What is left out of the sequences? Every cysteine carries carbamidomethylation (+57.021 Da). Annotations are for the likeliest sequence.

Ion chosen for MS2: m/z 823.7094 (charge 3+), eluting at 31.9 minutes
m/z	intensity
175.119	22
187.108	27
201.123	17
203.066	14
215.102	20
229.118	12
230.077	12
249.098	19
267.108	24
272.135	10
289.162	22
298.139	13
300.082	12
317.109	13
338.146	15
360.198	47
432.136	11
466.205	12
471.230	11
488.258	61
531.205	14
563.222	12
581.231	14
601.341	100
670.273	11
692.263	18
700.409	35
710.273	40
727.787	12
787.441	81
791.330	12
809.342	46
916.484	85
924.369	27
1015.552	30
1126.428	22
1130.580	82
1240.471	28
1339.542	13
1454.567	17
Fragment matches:
ion	m/z
y1 +R	175.119
y2 +N	289.162
y3 +A	360.198
y4 +Q	488.258
y5 +L	601.341
y6 +V	700.409
y7 +S	787.441
y8 +E	916.484
y9 +V	1015.552
y10 +D	1130.580
b2 +EH	267.108
b3 +A	338.146
b4 +Q	466.205
b5 +D	581.231
b6 +E	710.273
b7 +V	809.342
b8 +D	924.369
b10 +SD	1126.428
b11 +N	1240.471
b12 +V	1339.542
b12++	670.273
b13 +D	1454.567
b13++	727.787
y2-NH3	272.135
y4-NH3	471.230
b2-H2O	249.098
b5-H2O	563.222
b6-H2O	692.263
b7-H2O	791.330
internal SV	187.108
internal EV-CO	201.123
internal DS	203.066
internal VD	215.102
internal EV	229.118
internal DN	230.077
internal SDN	317.109
internal DSDN	432.136
Sequence: EHAQDEVDSDNVDVESVLQANR
Chance of being right: 99%
Modifications: none; Molecular formula: C99H157N31O43; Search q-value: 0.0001; From protein: Tail assembly chaperone (RIL182_02237, C7GBZ8); Position in protein: 63-84; Organism: Roseburia intestinalis; Order not shown by the fragments: E1-H2, S9-D10

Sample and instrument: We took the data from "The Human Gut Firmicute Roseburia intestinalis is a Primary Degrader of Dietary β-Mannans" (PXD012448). Organism: Roseburia intestinalis L1-82. Mid-exponential cultures; bead-beating lysis, TCA precipitation, SDS-PAGE cut into five slices, in-gel tryptic digestion, C18 ZipTip desalting; nanoLC-MS/MS on Q Exactive; MaxQuant label-free quantification. Sample conditions: strain: L1-82; genome: PRJNA30005; medium: YCFA with 0.5% glucose; time: mid-exponential phase. Proteolytic enzyme: trypsin. The measurements used Q Exactive as the mass spectrometer and HCD for fragmentation.